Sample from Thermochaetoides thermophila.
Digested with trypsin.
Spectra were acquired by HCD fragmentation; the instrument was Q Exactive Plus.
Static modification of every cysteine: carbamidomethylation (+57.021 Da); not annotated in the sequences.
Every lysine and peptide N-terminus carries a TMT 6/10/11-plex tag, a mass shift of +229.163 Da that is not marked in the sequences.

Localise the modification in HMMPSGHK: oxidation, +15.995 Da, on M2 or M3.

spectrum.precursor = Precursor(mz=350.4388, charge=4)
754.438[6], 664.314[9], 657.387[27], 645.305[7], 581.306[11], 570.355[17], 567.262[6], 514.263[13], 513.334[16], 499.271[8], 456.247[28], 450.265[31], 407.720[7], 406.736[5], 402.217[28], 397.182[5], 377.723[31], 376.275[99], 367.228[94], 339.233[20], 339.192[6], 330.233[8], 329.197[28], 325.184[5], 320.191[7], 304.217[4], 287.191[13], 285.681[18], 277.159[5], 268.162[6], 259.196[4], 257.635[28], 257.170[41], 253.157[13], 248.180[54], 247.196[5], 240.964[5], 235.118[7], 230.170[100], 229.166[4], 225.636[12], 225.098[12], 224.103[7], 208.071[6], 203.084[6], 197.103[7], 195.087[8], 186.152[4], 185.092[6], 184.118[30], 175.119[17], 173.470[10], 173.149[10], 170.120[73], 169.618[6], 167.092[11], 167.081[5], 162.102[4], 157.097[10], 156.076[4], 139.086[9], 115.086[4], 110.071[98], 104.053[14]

b2²⁺ at 257.635 and b2 at 514.263: consistent with M2, not with M3. The modification lies on M2, hence HM(ox)MPSGHK.

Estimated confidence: 99%
Peak assignments: 230.170 [intact tag], 376.275 [y1], 110.071 [H immonium], 367.228 [b1], 257.170 [y2²⁺], 377.723 [y5²⁺], 450.265 [b2-CH4SO], 184.118 [b1²⁺], 257.635 [b2²⁺], 329.197 [y4²⁺], 657.387 [y4], 339.233 [a1], 285.681 [y3²⁺], 570.355 [y3], 513.334 [y2], 104.053 [M immonium], 514.263 [b2], 581.306 [b3-CH4SO], 167.092 [internal GH-CO], 157.097 [internal PS-CO], 195.087 [internal GH], 645.305 [b3], 320.191 [y4-H2O²⁺], 754.438 [y5], 185.092 [internal PS], 167.081 [internal PS-H2O]